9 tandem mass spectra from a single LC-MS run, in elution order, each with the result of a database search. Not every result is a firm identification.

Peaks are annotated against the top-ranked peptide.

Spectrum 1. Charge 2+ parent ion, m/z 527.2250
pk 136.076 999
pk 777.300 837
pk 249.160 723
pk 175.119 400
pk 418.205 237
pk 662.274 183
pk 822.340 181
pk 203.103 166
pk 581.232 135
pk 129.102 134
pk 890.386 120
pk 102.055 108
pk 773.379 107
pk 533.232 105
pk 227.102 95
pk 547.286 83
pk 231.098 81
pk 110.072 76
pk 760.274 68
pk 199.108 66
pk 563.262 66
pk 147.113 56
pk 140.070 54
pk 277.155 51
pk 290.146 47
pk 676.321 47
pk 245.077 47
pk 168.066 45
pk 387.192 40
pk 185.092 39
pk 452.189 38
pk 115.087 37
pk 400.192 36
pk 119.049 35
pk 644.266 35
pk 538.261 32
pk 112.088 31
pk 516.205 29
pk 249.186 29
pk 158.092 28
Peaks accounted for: y1 +R at 175.119; y2 +D at 290.146; y3 +Q at 418.205; y4 +N[Deamidated] at 533.232; y5 +E at 662.274; y6 +D at 777.300; y7 +I at 890.386; b2 +YI at 277.155; y1-NH3 at 158.092; y3-H2O at 400.192; y4-NH3 at 516.205; y5-H2O at 644.266; y6-NH3 at 760.274; a2 at 249.160; internal DE at 245.077; imm E at 102.055; imm R-NH3 at 112.088; imm Y at 136.076
ID: YIDEN[Deamidated]QDR
Match confidence: 99%
Molecular formula: C43H64N12O19 | Error: -5.3 ppm

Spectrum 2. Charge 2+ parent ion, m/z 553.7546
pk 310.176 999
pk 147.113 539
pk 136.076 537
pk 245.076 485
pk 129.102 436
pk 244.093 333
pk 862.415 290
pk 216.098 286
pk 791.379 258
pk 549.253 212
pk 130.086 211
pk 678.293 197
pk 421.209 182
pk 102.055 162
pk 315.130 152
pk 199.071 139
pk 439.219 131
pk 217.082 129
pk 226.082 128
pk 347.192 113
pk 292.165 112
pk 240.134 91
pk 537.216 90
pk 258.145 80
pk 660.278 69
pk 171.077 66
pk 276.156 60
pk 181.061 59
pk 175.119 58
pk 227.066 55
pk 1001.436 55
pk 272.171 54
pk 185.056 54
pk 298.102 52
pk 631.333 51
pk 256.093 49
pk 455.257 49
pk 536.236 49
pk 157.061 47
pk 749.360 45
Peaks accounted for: y1 +K at 147.113; y2 +E at 276.156; y3 +A at 347.192; y5 +SD at 549.253; y6 +E at 678.293; y7 +L at 791.379; y8 +A at 862.415; b2 +NE at 244.093; b3 +A at 315.130; y1-H2O at 129.102; y1-NH3 at 130.086; y2-H2O at 258.145; y6-H2O at 660.278; b2-H2O at 226.082; b2-NH3 at 227.066; b3-NH3 at 298.102; a2 at 216.098; internal ES-H2O at 199.071; internal ES at 217.082; imm E at 102.055
ID: NEALESDAEK at M+1
Match confidence: 99%
Molecular formula: C44H72N12O21

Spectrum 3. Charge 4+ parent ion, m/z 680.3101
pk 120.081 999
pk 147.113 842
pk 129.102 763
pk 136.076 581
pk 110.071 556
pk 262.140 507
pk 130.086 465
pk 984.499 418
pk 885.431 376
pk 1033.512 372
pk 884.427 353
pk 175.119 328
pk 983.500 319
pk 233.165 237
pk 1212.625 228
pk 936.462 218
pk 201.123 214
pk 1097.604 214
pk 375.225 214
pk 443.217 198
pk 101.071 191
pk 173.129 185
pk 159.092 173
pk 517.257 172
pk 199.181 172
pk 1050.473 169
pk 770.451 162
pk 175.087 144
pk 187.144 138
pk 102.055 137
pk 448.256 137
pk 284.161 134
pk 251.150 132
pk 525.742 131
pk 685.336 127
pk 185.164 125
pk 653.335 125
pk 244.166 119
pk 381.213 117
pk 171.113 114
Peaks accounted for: y1 +K at 147.113; y8 at 936.462; y9 +P at 1033.512; y9²⁺ at 517.257; b2 +IG at 171.113; b9 at 1050.473; b9²⁺ at 525.742; y1-H2O at 129.102; y1-NH3 at 130.086; imm Q at 101.071; imm H at 110.071; imm Y at 136.076; imm W at 159.092
ID: IGDWQHAQNIM[Oxidation]DQMPPYYAASHK at M+1
Match confidence: 30%
Not ruled out: IGDWQHAQNIMDQM[Oxidation]PPYYAASHK at M+1 25%; none of these 45%

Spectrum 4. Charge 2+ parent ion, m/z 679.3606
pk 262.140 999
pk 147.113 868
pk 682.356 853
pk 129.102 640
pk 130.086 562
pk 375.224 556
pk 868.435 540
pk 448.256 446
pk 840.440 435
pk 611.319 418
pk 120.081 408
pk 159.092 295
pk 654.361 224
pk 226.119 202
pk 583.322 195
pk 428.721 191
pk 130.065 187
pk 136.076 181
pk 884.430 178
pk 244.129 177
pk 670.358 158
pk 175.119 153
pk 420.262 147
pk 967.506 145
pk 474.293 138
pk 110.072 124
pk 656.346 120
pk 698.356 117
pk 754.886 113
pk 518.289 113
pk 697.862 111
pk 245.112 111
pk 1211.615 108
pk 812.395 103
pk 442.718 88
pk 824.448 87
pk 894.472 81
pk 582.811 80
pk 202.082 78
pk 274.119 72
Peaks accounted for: y1 +K at 147.113; y3 +EV at 375.224; y4 +V at 474.293; b7 at 884.430; b7²⁺ at 442.718; b10 +VEV at 1211.615; y1-H2O at 129.102; y1-NH3 at 130.086; p-H2O²⁺ at 670.358; imm H at 110.072
ID: KVM[Dioxidation]HLQDVEVK
Match confidence: 40%
Not ruled out: none of these 60%

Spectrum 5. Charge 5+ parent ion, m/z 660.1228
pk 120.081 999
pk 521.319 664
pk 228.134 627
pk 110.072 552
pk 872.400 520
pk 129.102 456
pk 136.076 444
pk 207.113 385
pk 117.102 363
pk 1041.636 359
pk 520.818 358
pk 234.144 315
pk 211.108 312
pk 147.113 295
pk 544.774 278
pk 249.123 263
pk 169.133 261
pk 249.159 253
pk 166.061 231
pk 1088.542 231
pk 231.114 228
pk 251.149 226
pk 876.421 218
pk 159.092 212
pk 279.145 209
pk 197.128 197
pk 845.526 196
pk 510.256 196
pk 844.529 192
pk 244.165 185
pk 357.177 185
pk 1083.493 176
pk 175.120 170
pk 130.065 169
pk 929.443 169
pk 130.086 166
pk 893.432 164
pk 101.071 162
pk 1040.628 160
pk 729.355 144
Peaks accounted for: y1 +K at 147.113; y2 +S at 234.144; y4 +FE at 510.256; y7 +QTH at 876.421; y12²⁺ at 729.355; y16²⁺ at 872.400; y24³⁺ at 893.432; b2 +VQ at 228.134; b3 +E at 357.177; b25³⁺ at 929.443; y1-H2O at 129.102; y1-NH3 at 130.086; b2-NH3 at 211.108; internal LH at 251.149; imm Q at 101.071; imm H at 110.072; imm F at 120.081; imm W at 159.092
ID: VQEFNSGLLHWQLGGGDTTEHIQTHFESK at M+1
Match confidence: 85%
Not ruled out: none of these 15%
Molecular formula: C146H215N41O47

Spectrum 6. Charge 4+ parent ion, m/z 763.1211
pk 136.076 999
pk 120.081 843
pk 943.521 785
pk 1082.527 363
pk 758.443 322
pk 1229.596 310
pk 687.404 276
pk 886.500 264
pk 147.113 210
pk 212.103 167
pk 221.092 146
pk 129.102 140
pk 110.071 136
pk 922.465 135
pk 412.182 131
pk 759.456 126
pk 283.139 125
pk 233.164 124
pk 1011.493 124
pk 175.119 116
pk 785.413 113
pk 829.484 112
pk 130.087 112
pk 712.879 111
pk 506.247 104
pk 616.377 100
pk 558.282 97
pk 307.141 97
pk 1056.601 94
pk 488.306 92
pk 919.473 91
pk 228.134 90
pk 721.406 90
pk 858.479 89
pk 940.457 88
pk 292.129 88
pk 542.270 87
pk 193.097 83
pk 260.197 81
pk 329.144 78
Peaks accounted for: y1 +R at 175.119; y4 +HVM[Oxidation] at 558.282; y6 +NI at 785.413; y7 +H at 922.465; y11²⁺ at 712.879; internal PNA at 283.139; internal PNAE at 412.182; imm H at 110.071; imm F at 120.081; imm Y at 136.076
ID: GGGYESESAYPNAELVFLEIHNIHVM[Oxidation]R at M+1
Match confidence: 60%
Not ruled out: none of these 40%

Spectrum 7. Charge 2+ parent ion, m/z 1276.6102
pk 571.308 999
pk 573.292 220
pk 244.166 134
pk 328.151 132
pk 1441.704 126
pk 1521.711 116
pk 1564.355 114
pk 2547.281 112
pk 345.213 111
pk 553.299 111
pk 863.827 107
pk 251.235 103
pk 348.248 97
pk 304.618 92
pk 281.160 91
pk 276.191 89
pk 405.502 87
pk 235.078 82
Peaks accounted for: y2 +PK at 244.166; y3 +T at 345.213; y5 +PE at 571.308; y5-H2O at 553.299; b14-H2O at 1521.711; internal PET at 328.151
ID: DSSSM[Oxidation]MQTLLTVTQN[Deamidated]VEVPETPK
Match confidence: 30%
Not ruled out: DSSSM[Oxidation]MQ[Deamidated]TLLTVTQNVEVPETPK 10%; DSSSM[Oxidation]MQTLLTVTQ[Deamidated]NVEVPETPK 10%; DSSSMM[Oxidation]QTLLTVTQNVEVPETPK at M+1 5%; none of these 45%

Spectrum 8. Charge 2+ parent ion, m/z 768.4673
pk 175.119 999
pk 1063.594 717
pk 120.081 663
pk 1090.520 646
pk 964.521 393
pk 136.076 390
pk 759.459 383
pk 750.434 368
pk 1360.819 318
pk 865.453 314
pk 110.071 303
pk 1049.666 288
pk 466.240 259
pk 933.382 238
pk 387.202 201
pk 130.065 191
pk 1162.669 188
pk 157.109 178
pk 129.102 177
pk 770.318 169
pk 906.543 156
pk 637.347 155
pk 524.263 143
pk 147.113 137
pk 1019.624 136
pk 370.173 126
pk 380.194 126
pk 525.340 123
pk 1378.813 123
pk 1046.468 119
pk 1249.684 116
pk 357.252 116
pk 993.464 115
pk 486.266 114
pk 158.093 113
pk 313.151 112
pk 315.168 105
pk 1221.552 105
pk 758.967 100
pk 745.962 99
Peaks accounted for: y1 +R at 175.119; y9 at 1049.666; y9²⁺ at 525.340; b3 +RTE at 387.202; b4 +V at 486.266; b8 at 906.543; b9 +L at 1019.624; b12 +ILD at 1360.819; y1-H2O at 157.109; y1-NH3 at 158.093; b3-NH3 at 370.173; p-H2O²⁺ at 758.967; p-NH3²⁺ at 759.459
ID: RTEVPPLLLILDR at M+1
Match confidence: 99%
Molecular formula: C70H123N19O19

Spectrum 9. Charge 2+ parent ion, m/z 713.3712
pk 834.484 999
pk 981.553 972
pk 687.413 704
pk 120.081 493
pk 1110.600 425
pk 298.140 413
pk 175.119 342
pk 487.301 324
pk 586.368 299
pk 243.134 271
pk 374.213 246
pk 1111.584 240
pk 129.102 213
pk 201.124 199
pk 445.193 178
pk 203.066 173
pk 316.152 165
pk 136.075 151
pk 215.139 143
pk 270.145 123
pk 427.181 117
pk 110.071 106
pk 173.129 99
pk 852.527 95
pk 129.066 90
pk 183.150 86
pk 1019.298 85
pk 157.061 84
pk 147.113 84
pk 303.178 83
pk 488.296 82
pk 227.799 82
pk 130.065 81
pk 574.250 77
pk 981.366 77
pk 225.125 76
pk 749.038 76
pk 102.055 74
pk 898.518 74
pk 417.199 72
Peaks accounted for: y1 +R at 175.119; y2 +Q at 303.178; y3 +A at 374.213; y4 +L at 487.301; y5 +V at 586.368; y6 +T at 687.413; y7 +F at 834.484; y8 +F at 981.553; y9 +E at 1110.600; b2 +N[Deamidated]S at 203.066; b3 +L at 316.152; b4 +E at 445.193; b3-H2O at 298.140; b4-H2O at 427.181; b5-H2O at 574.250; a4 at 417.199; internal SL-CO at 173.129; internal SL at 201.124; internal LE-CO at 215.139; internal LE-H2O at 225.125; internal LE at 243.134; imm E at 102.055; imm F at 120.081
ID: N[Deamidated]SLEFFTVLAQR
Match confidence: 99%
Molecular formula: C65H100N16O20 | Error: -1.5 ppm

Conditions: Taxon: Homo sapiens. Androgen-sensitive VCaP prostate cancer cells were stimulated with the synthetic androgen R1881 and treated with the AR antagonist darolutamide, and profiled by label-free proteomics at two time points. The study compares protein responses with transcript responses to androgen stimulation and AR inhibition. The digestion used trypsin. Instrument: Q Exactive Plus (fragmentation by HCD).